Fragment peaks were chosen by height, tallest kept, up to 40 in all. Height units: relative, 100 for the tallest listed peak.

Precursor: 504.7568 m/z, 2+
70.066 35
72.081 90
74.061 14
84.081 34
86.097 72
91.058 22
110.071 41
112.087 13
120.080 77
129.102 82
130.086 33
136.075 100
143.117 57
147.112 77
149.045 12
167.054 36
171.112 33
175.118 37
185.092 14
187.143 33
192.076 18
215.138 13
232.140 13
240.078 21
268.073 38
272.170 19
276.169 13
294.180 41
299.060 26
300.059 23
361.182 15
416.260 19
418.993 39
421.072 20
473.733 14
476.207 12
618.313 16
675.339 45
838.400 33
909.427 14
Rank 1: VAYGSDLQR [firm]
Modified residues: none | Chemical formula: C43H69N13O15 | Theoretical neutral mass: 1007.5036 Da | Intensity explained: 38% | Protein's organism: Nitrospira moscoviensis | Precursor neutral mass: 1007.499 Da | Order taken from the database: V1-A2, S5-D6, L7-Q8
Ion assignments:
m/z 175.118: y1
m/z 416.260: y3
m/z 618.313: y5
m/z 675.339: y6
m/z 838.400: y7
m/z 171.112: b2
m/z 143.117: a2
m/z 72.081: Imm-V
m/z 86.097: Imm-L/I
m/z 112.087: Imm-R-NH3
m/z 136.075: Imm-Y

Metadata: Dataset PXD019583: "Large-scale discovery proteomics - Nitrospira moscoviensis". Sample species: Nitrospira moscoviensis. Recorded for this sample: run type: fraction series; strain: M-1; genome: NZ_CP011801.1; material: cells; medium: NOB mineral salts medium with nitrite; setting: membrane bioreactor, steady state; extract: soluble protein fraction, high pH reversed-phase fractionated; fraction: high pH fraction 2. Digestion was done with trypsin. MS/MS acquired on Q Exactive.